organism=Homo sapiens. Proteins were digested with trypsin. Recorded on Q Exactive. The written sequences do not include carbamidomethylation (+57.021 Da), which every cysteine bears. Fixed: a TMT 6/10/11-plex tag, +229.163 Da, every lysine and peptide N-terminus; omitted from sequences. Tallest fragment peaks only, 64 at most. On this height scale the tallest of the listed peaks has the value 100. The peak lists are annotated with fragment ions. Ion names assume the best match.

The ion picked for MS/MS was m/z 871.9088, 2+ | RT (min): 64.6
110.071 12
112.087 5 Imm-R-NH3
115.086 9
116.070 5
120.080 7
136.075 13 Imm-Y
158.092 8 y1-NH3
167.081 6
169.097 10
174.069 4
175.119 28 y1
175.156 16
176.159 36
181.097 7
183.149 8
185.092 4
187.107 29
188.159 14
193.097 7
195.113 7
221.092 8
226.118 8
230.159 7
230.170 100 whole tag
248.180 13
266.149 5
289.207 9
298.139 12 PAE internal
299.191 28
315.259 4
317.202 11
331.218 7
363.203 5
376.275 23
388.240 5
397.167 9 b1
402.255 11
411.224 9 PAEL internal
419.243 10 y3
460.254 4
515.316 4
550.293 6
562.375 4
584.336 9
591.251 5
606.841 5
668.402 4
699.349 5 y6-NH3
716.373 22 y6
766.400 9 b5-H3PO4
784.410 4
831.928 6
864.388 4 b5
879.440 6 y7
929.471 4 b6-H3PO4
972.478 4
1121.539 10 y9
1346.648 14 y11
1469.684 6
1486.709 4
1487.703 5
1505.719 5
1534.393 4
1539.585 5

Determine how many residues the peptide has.
12 residues in total.

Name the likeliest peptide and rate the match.
S(+79.97)PQNQYPAELMR
How sure: confident, 99%

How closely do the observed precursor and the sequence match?
Error -1.8 ppm vs. calculated m/z 871.9104.

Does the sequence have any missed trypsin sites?
It has none.